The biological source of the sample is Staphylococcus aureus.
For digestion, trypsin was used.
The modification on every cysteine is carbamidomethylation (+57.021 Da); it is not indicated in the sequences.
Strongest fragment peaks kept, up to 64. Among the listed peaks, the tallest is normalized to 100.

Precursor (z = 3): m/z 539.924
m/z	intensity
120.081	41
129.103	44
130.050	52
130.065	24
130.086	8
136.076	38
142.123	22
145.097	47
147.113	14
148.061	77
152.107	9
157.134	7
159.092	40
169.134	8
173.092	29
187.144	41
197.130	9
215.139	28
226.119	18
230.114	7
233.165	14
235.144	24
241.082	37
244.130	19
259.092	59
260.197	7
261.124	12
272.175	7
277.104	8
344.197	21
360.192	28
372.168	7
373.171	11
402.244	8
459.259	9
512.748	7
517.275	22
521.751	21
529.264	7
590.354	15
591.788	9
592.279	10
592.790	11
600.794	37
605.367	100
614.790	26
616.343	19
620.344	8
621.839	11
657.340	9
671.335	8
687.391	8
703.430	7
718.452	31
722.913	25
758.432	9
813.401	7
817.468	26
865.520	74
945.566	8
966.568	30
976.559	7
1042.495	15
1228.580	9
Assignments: y(1) +E (148.061); y(2) +E (277.104); b(2) +DK (244.130); b(3) +E (373.171); b(5) +GV (529.264); b(7) +FH (813.401); b(9) +TQ (1042.495); b(9)^2 (521.751); b(10) +W (1228.580); b(10)^2 (614.790); b(11)^2 +I (671.335); y(1)-H2O (130.050); y(2)-H2O (259.092); b(2)-H2O (226.119); b(9)-H2O^2 (512.748); imm(F) (120.081); imm(W) (159.092)
Leading candidate: DKEGVFHTQWIEE, 99%
Formula: C73H104N18O24 | Calculated mass: 1616.7471 Da | Explained intensity: 30% | Cleavages seen: 8 of 12 | From protein: 6-phosphogluconate dehydrogenase, decarboxylating (gnd, Q931R3) | Order not shown by the fragments: D1-K2, G4-V5, F6-H7, T8-Q9
Looks chimeric with: LTFLPYVVK [z=2] - y(1) (147.113); b(2) (215.139); y(5) (605.367); y(6) (718.452); y(7) (865.520); y(8) (966.568)